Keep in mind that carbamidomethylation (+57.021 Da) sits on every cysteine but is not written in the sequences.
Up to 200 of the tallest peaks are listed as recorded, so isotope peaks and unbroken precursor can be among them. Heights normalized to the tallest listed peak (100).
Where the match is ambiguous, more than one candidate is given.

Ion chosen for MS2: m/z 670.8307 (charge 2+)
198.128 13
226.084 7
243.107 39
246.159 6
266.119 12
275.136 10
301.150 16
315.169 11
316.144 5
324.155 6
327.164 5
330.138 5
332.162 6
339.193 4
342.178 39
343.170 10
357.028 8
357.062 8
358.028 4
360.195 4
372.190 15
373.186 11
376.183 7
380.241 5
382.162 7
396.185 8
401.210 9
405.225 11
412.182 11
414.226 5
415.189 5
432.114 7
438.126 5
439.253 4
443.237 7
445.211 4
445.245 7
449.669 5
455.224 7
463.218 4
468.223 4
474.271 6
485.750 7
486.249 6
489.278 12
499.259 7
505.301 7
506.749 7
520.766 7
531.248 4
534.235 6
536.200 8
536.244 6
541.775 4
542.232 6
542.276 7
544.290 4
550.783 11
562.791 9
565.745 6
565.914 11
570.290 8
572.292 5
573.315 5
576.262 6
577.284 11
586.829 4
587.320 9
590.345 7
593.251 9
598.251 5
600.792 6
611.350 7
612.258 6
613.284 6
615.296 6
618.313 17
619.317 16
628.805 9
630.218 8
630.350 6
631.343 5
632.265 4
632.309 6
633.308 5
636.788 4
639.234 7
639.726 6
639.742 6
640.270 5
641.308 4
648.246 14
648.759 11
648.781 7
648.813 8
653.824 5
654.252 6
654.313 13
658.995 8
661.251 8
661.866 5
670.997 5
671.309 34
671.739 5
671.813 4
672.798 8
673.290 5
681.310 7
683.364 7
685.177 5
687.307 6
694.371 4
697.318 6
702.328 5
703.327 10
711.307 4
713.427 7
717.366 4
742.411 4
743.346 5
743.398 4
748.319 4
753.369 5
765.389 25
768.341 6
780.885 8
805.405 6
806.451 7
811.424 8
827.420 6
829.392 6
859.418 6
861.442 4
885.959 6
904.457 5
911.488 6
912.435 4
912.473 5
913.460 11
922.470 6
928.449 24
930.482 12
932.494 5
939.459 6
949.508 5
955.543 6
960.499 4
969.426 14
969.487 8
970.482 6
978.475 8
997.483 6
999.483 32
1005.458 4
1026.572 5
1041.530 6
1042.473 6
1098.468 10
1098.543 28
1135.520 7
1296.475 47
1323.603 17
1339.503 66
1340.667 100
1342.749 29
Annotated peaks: 226.084: b2-NH3 | 243.107: b2 | 301.150: y5-NH3++ | 342.178: b3 | 396.185: b4-NH3 | 489.278: y4 | 618.313: y5 | 765.389: y6 | 928.449: y7 | 999.483: y8 | 1098.543: y9
Possible sequences:
#1 NQVAYFESINR - 99%
Modified residues: none; Explained intensity: 16%; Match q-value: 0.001; Protein match: L-fucose transporter (Amuc_1833, B2UN40); Position in protein: 453-463; Organism: Akkermansia muciniphila; Precursor neutral mass: 1339.647 Da; Residues the ladder does not order: N1-Q2, S8-R11

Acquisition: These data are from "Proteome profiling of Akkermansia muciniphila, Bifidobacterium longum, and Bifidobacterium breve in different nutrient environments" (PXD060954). Taxonomy: Akkermansia muciniphila ATCC BAA-835. Conditions of this sample: strain: ATCC BAA-835; treatment: monoculture; medium: BHI base medium; material: cell pellet; time: 24 h. Cleavage enzyme: trypsin. The peptides were measured on timsTOF Pro.